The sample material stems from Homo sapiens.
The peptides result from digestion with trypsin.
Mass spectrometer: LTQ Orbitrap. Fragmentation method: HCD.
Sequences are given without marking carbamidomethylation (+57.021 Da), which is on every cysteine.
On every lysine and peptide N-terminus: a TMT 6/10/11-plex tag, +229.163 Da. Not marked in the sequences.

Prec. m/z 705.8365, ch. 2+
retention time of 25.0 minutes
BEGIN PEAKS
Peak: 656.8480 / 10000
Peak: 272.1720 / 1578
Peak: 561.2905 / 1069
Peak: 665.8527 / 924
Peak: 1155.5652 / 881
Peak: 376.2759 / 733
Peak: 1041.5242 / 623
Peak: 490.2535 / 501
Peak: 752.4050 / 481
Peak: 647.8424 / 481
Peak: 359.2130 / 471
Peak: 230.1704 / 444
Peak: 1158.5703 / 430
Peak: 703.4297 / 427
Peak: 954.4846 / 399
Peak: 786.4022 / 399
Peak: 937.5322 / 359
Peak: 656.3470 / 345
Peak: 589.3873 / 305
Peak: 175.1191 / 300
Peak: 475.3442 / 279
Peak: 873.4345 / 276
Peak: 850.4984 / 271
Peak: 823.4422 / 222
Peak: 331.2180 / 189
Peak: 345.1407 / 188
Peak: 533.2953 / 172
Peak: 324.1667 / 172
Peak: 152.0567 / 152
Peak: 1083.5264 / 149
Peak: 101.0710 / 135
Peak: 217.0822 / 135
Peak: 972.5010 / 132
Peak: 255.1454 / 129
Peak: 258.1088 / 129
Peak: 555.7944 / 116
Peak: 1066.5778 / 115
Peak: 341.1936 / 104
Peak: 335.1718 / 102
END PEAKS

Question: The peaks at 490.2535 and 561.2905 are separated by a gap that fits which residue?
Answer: A difference of 71.0370 is observed; it matches alanine (A), residue mass 71.0371.

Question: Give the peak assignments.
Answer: 656.85 -> precursor-H3PO4(2+), 272.17 -> y2, 561.29 -> b3, 1041.52 -> b8-H3PO4, 490.25 -> b2, 752.41 -> y7-H3PO4, 359.21 -> b1, 230.17 -> whole tag, 954.48 -> b7-H2O, 786.40 -> b5, 175.12 -> y1, 873.43 -> b6, 823.44 -> y8-H3PO4, 331.22 -> a1, 533.30 -> a3, 101.07 -> Imm-Q, 972.50 -> b7, 255.15 -> y2-NH3, 341.19 -> y3-H3PO4

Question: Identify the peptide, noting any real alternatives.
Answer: EMAPQSVS[Phospho]PR - confident